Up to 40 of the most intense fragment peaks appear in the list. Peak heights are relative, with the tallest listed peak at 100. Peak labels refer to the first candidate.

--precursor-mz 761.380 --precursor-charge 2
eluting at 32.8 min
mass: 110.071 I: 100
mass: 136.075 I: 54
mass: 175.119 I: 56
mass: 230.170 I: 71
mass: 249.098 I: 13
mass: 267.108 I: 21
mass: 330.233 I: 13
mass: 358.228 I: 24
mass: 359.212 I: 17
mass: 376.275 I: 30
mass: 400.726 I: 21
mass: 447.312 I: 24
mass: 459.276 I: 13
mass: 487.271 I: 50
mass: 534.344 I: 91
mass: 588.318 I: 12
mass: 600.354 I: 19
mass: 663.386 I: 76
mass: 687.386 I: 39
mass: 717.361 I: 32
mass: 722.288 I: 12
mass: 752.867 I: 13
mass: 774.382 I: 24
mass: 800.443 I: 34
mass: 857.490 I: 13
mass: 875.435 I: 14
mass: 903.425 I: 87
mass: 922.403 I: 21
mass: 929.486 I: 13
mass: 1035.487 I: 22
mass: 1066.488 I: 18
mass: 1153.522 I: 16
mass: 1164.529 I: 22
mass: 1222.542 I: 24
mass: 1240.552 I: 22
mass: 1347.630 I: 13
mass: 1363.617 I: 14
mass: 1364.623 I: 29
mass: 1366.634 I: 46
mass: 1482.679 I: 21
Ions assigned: 175.119 (y1), 722.288 (y6), 922.403 (y8), 1035.487 (y9), 1164.529 (y10), 358.228 (b1), 487.271 (b2), 600.354 (b3), 687.386 (b4), 857.490 (b6), 1347.630 (b10), 330.233 (a1), 459.276 (a2), 752.867 (precursor-NH3^2+), 230.170 (tag ion)
Candidate sequences: {"(+229.16)-QELSIGTNC(+57.02)DR": "99%"}
Mods: a TMT 6/10/11-plex tag on the N-terminus and carbamidomethylation on C9; Calculated mass: 1520.7456 Da; Matched intensity: 32%; Taxon: Mus musculus; Measured neutral mass: 1520.745 Da; Residues whose order the peaks leave open: T7-D10

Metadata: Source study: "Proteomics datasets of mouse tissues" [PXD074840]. The biological material was derived from Mus musculus. The sample: strain: C57BL/6N; sex: male and female mixed in TMT set. Enzyme: trypsin. Mass spectrometer Orbitrap Exploris 240, fragmentation HCD.